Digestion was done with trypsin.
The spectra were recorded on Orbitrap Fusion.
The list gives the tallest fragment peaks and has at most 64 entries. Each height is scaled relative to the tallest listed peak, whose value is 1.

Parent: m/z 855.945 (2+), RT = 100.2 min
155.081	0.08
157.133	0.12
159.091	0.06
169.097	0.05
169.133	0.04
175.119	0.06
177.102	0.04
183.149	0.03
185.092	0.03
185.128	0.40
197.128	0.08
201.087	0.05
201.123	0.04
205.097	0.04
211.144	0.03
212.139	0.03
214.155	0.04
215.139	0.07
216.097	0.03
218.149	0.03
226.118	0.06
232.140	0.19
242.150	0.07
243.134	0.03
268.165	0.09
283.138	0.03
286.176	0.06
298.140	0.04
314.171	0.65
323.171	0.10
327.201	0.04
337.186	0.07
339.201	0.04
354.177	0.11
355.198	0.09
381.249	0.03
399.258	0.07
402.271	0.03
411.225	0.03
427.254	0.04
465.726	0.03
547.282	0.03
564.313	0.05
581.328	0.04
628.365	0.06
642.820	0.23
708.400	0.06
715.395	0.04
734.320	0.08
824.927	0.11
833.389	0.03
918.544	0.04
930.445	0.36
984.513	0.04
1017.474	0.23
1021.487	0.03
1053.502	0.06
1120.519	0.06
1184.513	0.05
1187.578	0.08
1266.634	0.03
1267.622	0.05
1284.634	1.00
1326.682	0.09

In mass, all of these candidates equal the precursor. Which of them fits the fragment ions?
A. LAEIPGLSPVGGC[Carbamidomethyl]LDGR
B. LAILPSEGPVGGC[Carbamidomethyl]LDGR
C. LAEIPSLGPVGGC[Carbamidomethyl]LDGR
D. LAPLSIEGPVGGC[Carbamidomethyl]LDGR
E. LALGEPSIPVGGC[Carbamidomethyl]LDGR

Option A. Match counts for b and y ions: 14 for A, 7 for B, 12 for C, 7 for D and 8 for E.

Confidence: 99%
Fragment assignments: 1284.634 -> y13, 314.171 -> b3, 185.128 -> b2, 930.445 -> y9, 642.820 -> y13++, 1017.474 -> y10, 232.140 -> y2, 157.133 -> a2, 355.198 -> int PGLS, 268.165 -> int IPG, 155.081 -> int PG, 734.320 -> y7, 1187.578 -> y12, 197.128 -> int PV, 215.139 -> int EI-CO, 399.258 -> a4, 286.176 -> a3, 175.119 -> y1, 201.087 -> int AE, 581.328 -> b6, 201.123 -> int LS, 427.254 -> b4, 169.133 -> int PV-CO, 1266.634 -> y13-H2O, 833.389 -> y8, 183.149 -> int IP-CO, 243.134 -> int EI, 185.092 -> int SP, 465.726 -> y9++, 211.144 -> int IP, 381.249 -> int IPGL, 411.225 -> int AEIP
Another precursor seems to contribute: QIIPAGQPLPPQPSANEISPEALAK [z=3] - 218.149 -> y2, 242.150 -> b2, 402.271 -> y4, 628.365 -> y6, 708.400 -> b7, 715.395 -> y7, 918.544 -> b9, 1326.682 -> y13